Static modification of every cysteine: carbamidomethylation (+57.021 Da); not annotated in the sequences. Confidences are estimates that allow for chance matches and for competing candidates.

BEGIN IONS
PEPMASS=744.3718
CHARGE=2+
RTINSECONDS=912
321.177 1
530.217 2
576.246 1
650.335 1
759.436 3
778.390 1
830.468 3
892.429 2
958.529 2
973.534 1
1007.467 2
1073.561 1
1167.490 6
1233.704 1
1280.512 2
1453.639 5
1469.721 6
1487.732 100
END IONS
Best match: (+27.99)-KEEDQATEILQR [25%]; or K(+27.99)EEDQATEILQR [5%]; or other [70%]
The fragments leave the site open.
Observed mass: 1486.729 Da
Annotation (first sequence):
b4 530.217
y6 759.436
y7 830.468
y8 958.529
y9 1073.561
parent 1487.732

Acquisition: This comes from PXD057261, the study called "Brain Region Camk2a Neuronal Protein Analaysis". Biological source: Mus musculus. Camk2a+ excitatory neurons in mice were labelled in vivo with a cell-type-specific BONCAT tool (mutant PheRS expressed under Camk2a-Cre), brain regions were dissected, and labelled nascent proteins were enriched and analysed by LC-MS. These runs compare cortex from a BONCAT transgenic mouse with a wild-type background control to identify labelled neuronal proteins. Proteolysis was carried out with trypsin. The instrument in this experiment was timsTOF Pro.